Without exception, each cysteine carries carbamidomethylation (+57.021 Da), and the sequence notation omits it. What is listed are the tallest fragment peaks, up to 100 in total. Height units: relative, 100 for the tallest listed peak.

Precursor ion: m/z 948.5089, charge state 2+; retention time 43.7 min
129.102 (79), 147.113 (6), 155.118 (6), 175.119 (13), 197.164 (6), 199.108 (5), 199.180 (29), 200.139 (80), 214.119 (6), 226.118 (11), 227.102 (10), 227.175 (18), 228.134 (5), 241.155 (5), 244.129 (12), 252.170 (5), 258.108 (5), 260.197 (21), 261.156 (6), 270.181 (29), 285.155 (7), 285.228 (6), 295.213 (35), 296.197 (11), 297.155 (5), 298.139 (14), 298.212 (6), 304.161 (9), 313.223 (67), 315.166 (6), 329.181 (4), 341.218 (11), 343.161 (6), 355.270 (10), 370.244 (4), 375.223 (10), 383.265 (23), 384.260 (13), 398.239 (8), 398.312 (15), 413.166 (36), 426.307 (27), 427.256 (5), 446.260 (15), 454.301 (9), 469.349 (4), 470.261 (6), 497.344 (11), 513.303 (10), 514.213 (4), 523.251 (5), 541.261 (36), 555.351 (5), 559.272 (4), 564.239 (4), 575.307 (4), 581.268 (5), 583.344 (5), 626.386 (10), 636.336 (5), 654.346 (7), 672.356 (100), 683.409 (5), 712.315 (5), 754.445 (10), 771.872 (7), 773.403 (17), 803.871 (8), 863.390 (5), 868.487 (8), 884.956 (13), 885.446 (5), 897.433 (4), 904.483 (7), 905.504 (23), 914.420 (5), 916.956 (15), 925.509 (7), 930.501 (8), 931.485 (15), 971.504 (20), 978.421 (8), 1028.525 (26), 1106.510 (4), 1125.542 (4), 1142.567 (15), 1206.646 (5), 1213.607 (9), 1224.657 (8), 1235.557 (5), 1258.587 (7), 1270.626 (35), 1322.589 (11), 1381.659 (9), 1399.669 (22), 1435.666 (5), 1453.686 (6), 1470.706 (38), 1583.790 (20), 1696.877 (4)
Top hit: AKIIAEGANGPTTPEADKI
Estimated confidence: 0.99
Mods: none; Chemical formula: C82H138N22O29; Calculated mass: 1895.0000 Da; Error: +1.7 ppm; Intensity explained: 64%; Neutral mass: 1895.003 Da
Assigned peaks:
199.108,internal PT
199.180,internal II-CO
200.139,b2
227.102,internal PE
227.175,internal II
244.129,internal DK
258.108,internal AEG
260.197,y2
285.228,a3
295.213,b3-H2O
296.197,b3-NH3
298.139,internal PEA
298.212,internal IIA
313.223,b3
315.166,internal ADK
355.270,internal KII
375.223,y3
398.312,a4
413.166,internal PEAD
426.307,b4
427.256,internal IIAE
446.260,y4
469.349,a5
497.344,b5
541.261,internal PEADK
575.307,y5
626.386,b6
654.346,y6-H2O
672.356,y6
683.409,b7
754.445,b8
773.403,y7
868.487,b9
925.509,b10
971.504,y9
1028.525,y10
1125.542,y11-NH3
1142.567,y11
1206.646,b13-H2O
1213.607,y12
1224.657,b13
1270.626,y13
1381.659,y14-H2O
1399.669,y14
1453.686,y15-NH3
1470.706,y15
1583.790,y16
1696.877,y17

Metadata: Source organism: Homo sapiens. The sample: clinical group: histologically normal; time: fetal; material: liver; extract: basic reversed-phase peptide fractionation; method: basic reversed-phase fractionation, LTQ Orbitrap Elite; fraction: 34. Fragmentation mode: HCD.